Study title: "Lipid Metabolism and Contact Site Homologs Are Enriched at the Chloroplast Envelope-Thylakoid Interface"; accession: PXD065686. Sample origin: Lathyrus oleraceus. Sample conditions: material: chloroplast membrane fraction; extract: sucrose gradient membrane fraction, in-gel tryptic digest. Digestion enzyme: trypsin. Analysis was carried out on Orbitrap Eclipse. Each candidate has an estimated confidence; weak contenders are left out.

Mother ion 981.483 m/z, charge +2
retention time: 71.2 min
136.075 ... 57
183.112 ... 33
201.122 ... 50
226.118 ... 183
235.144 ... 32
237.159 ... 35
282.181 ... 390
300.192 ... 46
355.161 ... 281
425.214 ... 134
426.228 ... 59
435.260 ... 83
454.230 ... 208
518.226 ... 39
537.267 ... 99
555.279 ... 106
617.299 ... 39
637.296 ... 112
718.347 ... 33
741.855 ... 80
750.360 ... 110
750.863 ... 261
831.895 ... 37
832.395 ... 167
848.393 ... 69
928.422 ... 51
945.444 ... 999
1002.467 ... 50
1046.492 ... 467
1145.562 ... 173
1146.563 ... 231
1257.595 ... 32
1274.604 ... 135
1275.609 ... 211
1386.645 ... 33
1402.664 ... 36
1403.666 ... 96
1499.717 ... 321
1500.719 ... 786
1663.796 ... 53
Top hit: ISVYPQEVTPPNPDSYR
Conf.: 99%
Lower-ranked matches: n/a
Mods: none; Formula: C88H132N22O29; Calculated monoisotopic mass: 1960.9531 Da; Matched intensity: 68%; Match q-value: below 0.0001; Species: Pisum sativum; Observed mass: 1960.951 Da
Peak identities: 945.44 (y8), 1046.49 (y9), 282.18 (b3-H2O), 1499.72 (y13), 355.16 (int. PQE), 1146.56 (y10+i), 454.23 (int. PQEV), 226.12 (int. PQ), 1145.56 (y10), 1274.60 (y11), 425.21 (y3), 637.30 (y5), 750.36 (y13^2), 555.28 (int. PQEVT), 741.86 (y13-NH3^2), 848.39 (y7), 136.08 (imm. Y), 928.42 (y8-NH3), 201.12 (b2), 300.19 (b3), 518.23 (int. YPQE), 831.90 (y14^2), 1402.66 (y12), 183.11 (b2-H2O)